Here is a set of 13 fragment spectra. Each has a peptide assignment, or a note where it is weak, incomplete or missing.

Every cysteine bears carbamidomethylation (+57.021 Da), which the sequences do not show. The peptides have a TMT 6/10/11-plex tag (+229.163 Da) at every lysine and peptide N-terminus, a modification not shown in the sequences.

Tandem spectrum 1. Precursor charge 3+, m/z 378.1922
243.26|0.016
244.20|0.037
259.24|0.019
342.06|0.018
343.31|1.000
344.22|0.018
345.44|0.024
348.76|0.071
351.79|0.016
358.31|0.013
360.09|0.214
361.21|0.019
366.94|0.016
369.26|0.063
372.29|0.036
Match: unidentified

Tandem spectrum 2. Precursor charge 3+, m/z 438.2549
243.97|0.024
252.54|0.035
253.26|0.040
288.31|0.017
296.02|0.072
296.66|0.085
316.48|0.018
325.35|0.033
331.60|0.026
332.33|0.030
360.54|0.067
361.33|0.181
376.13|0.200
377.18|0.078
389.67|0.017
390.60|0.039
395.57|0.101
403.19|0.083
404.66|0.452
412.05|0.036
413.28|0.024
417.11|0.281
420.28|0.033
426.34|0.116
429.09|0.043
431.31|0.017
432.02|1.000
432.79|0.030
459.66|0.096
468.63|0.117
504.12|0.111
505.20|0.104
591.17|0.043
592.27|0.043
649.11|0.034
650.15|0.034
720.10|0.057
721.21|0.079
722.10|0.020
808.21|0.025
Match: none found

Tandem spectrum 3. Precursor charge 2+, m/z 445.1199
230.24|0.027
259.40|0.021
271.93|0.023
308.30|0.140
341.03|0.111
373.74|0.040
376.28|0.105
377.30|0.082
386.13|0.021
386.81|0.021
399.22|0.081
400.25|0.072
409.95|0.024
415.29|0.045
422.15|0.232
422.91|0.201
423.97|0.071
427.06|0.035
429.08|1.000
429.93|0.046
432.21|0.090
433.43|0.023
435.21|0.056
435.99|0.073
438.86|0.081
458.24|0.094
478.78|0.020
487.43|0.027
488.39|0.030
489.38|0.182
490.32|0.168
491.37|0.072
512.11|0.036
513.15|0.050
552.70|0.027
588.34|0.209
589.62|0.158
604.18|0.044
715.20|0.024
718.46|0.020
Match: no confident match

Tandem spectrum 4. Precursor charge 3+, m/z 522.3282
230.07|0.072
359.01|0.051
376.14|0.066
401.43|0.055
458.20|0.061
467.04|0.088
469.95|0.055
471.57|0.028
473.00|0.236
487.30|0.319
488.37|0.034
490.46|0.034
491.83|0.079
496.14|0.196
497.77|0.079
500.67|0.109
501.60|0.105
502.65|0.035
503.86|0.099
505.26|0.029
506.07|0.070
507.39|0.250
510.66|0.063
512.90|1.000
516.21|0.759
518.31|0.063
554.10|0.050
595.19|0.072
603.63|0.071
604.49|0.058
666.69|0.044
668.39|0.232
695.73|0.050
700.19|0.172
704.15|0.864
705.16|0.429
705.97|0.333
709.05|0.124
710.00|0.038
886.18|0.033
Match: EVTCLKK
Match confidence: tentative
What each peak is:
230.07|0.072 n/a
359.01|0.051 n/a
376.14|0.066 y1
401.43|0.055 n/a
458.20|0.061 b2
467.04|0.088 n/a
469.95|0.055 n/a
471.57|0.028 n/a
473.00|0.236 n/a
487.30|0.319 n/a
488.37|0.034 n/a
490.46|0.034 n/a
491.83|0.079 n/a
496.14|0.196 n/a
497.77|0.079 n/a
500.67|0.109 n/a
501.60|0.105 n/a
502.65|0.035 n/a
503.86|0.099 y4++
505.26|0.029 n/a
506.07|0.070 n/a
507.39|0.250 n/a
510.66|0.063 n/a
512.90|1.000 n/a
516.21|0.759 precursor-H2O+++
518.31|0.063 n/a
554.10|0.050 n/a
595.19|0.072 n/a
603.63|0.071 n/a
604.49|0.058 n/a
666.69|0.044 n/a
668.39|0.232 n/a
695.73|0.050 n/a
700.19|0.172 n/a
704.15|0.864 n/a
705.16|0.429 n/a
705.97|0.333 n/a
709.05|0.124 n/a
710.00|0.038 n/a
886.18|0.033 n/a

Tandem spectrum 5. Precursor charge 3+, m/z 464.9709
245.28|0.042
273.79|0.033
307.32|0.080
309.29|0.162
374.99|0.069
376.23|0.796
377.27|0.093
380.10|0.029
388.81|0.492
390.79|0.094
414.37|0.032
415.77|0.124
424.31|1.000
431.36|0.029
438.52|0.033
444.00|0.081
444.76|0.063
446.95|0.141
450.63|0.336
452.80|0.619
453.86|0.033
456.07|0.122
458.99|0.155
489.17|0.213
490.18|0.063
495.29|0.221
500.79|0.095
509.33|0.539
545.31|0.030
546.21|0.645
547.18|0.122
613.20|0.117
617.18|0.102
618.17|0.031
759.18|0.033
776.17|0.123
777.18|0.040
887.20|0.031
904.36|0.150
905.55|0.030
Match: LIRYEIK
Match confidence: leaning
Next best: YLERLIK - doubtful
What each peak is, taking the likeliest candidate:
245.28|0.042 y2++
273.79|0.033 n/a
307.32|0.080 n/a
309.29|0.162 n/a
374.99|0.069 n/a
376.23|0.796 y1
377.27|0.093 y1 M+1
380.10|0.029 n/a
388.81|0.492 n/a
390.79|0.094 n/a
414.37|0.032 n/a
415.77|0.124 n/a
424.31|1.000 n/a
431.36|0.029 n/a
438.52|0.033 n/a
444.00|0.081 n/a
444.76|0.063 n/a
446.95|0.141 n/a
450.63|0.336 n/a
452.80|0.619 b5++
453.86|0.033 n/a
456.07|0.122 b2
458.99|0.155 precursor-H2O+++
489.17|0.213 y2
490.18|0.063 y2 M+1
495.29|0.221 n/a
500.79|0.095 b6-NH3++ or b6-H2O++
509.33|0.539 b6++
545.31|0.030 n/a
546.21|0.645 n/a
547.18|0.122 n/a
613.20|0.117 n/a
617.18|0.102 n/a
618.17|0.031 n/a
759.18|0.033 n/a
776.17|0.123 n/a
777.18|0.040 n/a
887.20|0.031 n/a
904.36|0.150 b5
905.55|0.030 b5 M+1

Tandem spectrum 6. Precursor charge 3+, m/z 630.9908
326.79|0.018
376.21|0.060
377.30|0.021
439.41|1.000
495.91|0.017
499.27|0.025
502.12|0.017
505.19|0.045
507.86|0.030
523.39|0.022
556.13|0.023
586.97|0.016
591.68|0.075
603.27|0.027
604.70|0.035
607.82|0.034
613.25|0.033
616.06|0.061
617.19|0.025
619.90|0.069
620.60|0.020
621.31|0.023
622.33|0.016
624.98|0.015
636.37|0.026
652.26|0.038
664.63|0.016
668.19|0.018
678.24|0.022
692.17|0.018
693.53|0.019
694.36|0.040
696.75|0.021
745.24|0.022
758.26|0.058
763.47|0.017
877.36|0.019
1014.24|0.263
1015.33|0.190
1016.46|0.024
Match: none found

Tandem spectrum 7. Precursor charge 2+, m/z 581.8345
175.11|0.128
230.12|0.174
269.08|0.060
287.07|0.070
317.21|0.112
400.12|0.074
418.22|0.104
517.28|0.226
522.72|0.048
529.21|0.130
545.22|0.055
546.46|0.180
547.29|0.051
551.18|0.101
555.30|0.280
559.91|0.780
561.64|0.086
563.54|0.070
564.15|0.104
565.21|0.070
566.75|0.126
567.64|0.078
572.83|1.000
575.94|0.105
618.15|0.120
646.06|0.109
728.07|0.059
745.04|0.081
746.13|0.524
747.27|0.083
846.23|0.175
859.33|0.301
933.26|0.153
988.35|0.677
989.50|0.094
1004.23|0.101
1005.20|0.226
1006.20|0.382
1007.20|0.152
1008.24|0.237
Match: STVTQIER
Match confidence: fairly confident
What each peak is:
175.11|0.128 y1
230.12|0.174 n/a
269.08|0.060 n/a
287.07|0.070 y2-NH3
317.21|0.112 b1
400.12|0.074 n/a
418.22|0.104 b2
517.28|0.226 b3
522.72|0.048 n/a
529.21|0.130 n/a
545.22|0.055 y4
546.46|0.180 n/a
547.29|0.051 n/a
551.18|0.101 n/a
555.30|0.280 n/a
559.91|0.780 n/a
561.64|0.086 n/a
563.54|0.070 n/a
564.15|0.104 n/a
565.21|0.070 n/a
566.75|0.126 n/a
567.64|0.078 n/a
572.83|1.000 precursor-H2O++
575.94|0.105 n/a
618.15|0.120 b4
646.06|0.109 y5
728.07|0.059 n/a
745.04|0.081 y6
746.13|0.524 b5
747.27|0.083 b5 M+1
846.23|0.175 y7
859.33|0.301 b6
933.26|0.153 n/a
988.35|0.677 b7
989.50|0.094 b7 M+1
1004.23|0.101 n/a
1005.20|0.226 n/a
1006.20|0.382 n/a
1007.20|0.152 n/a
1008.24|0.237 n/a

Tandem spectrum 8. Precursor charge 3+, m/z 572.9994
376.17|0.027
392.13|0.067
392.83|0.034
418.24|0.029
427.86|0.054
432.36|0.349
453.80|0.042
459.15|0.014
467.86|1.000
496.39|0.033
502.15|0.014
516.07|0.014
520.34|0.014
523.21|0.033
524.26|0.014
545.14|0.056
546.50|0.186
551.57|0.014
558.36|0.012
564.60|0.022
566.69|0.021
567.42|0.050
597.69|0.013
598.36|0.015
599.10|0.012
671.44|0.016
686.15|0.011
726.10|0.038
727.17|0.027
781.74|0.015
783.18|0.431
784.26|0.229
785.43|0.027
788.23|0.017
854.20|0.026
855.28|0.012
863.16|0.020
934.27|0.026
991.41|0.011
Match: not identified

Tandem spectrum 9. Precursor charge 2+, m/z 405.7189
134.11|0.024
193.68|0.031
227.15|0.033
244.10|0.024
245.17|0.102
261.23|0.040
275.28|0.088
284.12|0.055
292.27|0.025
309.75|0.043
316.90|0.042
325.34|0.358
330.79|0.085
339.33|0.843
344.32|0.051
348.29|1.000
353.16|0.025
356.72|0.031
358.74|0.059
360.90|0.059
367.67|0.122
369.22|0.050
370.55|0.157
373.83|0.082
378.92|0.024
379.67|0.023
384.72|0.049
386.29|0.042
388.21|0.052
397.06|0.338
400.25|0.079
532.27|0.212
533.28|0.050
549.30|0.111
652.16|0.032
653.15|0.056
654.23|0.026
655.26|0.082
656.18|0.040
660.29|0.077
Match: unassigned

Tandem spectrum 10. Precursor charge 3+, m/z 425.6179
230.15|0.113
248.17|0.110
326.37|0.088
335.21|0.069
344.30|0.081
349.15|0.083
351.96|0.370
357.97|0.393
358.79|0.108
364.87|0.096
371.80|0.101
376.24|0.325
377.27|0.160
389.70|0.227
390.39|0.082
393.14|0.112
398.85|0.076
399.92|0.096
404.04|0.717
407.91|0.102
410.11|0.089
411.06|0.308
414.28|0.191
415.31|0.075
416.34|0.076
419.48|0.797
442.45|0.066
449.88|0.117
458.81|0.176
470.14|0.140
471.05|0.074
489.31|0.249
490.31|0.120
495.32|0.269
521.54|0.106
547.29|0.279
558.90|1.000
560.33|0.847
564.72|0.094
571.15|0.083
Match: no reliable match

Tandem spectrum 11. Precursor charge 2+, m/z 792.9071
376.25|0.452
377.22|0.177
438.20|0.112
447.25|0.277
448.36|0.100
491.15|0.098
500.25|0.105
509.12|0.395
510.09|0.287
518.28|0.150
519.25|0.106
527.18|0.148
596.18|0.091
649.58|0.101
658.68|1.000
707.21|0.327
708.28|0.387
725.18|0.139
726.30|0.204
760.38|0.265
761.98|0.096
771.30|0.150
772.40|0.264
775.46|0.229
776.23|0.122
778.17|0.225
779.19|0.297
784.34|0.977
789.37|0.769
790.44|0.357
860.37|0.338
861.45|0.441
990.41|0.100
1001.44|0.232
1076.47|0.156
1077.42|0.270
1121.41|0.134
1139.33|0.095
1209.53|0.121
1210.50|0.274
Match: none found

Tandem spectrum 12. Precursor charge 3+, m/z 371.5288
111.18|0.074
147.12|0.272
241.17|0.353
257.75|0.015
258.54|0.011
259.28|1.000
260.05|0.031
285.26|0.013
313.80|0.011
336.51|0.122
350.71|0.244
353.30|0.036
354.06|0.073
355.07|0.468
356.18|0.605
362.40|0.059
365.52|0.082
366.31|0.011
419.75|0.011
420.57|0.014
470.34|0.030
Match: no confident match

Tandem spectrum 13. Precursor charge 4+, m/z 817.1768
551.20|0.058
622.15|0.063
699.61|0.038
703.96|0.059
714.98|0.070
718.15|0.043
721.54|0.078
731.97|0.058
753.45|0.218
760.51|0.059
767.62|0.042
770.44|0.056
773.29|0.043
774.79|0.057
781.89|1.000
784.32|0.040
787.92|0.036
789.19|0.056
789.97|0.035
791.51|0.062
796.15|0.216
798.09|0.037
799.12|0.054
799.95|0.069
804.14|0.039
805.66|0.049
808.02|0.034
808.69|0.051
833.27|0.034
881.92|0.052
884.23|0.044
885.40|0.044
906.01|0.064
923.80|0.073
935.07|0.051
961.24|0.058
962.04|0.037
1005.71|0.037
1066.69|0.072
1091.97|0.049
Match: not identified

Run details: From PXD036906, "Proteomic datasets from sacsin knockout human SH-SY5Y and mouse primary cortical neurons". In terms of species, the sample is from Mus musculus. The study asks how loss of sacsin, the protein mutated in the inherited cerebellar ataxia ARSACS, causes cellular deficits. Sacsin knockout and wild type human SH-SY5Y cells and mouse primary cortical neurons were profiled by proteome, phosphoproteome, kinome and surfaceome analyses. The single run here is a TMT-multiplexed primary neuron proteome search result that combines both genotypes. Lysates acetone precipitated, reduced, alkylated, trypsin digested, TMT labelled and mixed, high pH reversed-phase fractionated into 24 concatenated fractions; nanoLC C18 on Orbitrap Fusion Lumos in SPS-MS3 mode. The protease here was trypsin. Note that fragmentation was by CID. Fragment masses are of low resolution, good to about 0.5 m/z.